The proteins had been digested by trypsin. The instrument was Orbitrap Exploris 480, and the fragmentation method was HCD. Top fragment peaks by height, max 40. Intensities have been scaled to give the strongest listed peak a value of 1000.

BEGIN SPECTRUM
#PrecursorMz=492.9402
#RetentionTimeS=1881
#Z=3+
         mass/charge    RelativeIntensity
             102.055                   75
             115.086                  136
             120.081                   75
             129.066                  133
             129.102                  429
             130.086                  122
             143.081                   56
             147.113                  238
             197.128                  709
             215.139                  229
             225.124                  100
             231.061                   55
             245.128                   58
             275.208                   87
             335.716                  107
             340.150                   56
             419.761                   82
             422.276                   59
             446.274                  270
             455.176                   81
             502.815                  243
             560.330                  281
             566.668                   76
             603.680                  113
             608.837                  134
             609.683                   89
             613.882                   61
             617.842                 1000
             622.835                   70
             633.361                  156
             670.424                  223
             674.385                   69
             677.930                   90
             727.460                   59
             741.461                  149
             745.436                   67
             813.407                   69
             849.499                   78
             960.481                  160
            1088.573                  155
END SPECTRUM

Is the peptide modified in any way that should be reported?
No reportable modification.

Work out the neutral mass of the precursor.
It comes to 1475.799 Da, via (m/z − 1.00728) × 3.

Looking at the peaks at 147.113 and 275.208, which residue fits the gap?
Subtraction gives 128.095, which matches the residue mass of lysine (K) (128.095).

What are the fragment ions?
y1 at 147.113, y2 at 275.208, y3 at 422.276, y7++ at 446.274, y8++ at 502.815, y9++ at 560.330, y10++ at 617.842, y11++ at 674.385, b7 at 813.407, y1-H2O at 129.102, y1-NH3 at 130.086, y10-H2O++ at 608.837, b2-H2O at 225.124, b3-H2O at 340.150, b4-H2O at 455.176, a1 at 102.055, a2 at 215.139, internal DD at 231.061, imm F at 120.081

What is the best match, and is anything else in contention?
EIDDIAREIFKK
Est. probability: 99%

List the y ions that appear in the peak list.
y1, y2, y3, y7, y8, y9, y10 and y11.